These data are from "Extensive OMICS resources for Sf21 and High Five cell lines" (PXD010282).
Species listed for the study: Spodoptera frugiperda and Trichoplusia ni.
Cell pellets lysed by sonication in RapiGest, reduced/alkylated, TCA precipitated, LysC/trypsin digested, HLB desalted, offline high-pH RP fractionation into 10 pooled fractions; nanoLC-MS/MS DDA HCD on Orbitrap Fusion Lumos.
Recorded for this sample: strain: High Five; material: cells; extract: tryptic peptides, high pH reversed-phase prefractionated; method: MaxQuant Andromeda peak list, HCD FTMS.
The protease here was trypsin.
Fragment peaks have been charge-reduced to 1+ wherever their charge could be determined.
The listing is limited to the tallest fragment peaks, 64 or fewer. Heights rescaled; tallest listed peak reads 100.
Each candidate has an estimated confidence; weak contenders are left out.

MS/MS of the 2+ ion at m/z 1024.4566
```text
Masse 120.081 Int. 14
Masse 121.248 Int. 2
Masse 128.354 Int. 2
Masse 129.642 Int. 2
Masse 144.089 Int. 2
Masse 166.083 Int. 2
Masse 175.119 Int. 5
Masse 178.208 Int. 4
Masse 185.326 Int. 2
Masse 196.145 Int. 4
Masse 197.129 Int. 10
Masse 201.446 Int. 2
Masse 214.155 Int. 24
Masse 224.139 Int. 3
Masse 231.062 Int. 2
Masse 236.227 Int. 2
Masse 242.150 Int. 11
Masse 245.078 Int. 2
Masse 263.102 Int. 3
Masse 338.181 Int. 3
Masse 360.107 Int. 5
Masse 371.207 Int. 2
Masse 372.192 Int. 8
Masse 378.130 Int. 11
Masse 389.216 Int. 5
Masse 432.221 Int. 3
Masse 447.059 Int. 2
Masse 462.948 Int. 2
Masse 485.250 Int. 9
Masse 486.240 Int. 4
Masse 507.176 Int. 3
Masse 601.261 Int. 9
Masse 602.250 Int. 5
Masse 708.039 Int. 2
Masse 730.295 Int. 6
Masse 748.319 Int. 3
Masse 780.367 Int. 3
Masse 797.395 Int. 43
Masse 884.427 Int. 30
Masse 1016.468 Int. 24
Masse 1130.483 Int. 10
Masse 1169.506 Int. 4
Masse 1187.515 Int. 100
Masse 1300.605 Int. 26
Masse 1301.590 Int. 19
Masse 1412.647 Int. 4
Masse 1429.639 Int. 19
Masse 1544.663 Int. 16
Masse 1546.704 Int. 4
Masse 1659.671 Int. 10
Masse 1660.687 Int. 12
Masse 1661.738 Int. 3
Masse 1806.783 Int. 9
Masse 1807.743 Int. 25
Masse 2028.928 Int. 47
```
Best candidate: QLFDDELGDMSPSQFYR
Confidence: 0.99
Formula: C90H130N22O31S
Matched intensity: 70%
Backbone bonds with an ion: 12 of 16
Protein: Uncharacterized protein LOC113500711 (LOC113500711, A0A7E5W9S7)
Position in protein: 120-136
Observed mass: 2046.899 Da
Assignments: 120.08 F immonium | 175.12 y1 | 214.16 a2 | 224.14 b2-H2O | 231.06 internal-DD | 242.15 b2 | 245.08 internal-DE | 263.10 internal-FD | 338.18 y2 | 371.21 b3-H2O | 372.19 b3-NH3 | 378.13 internal-FDD | 389.22 b3 | 485.25 y3 | 486.24 b4-H2O | 601.26 b5-H2O | 602.25 b5-NH3 | 730.30 b6-H2O | 748.32 b6 | 780.37 y6-NH3 | 797.40 y6 | 884.43 y7 | 1130.48 y9 | 1169.51 y10-H2O | 1187.52 y10 | 1300.61 y11 | 1429.64 y12 | 1544.66 y13 | 1659.67 y14 | 1660.69 y14 iso1 | 1806.78 y15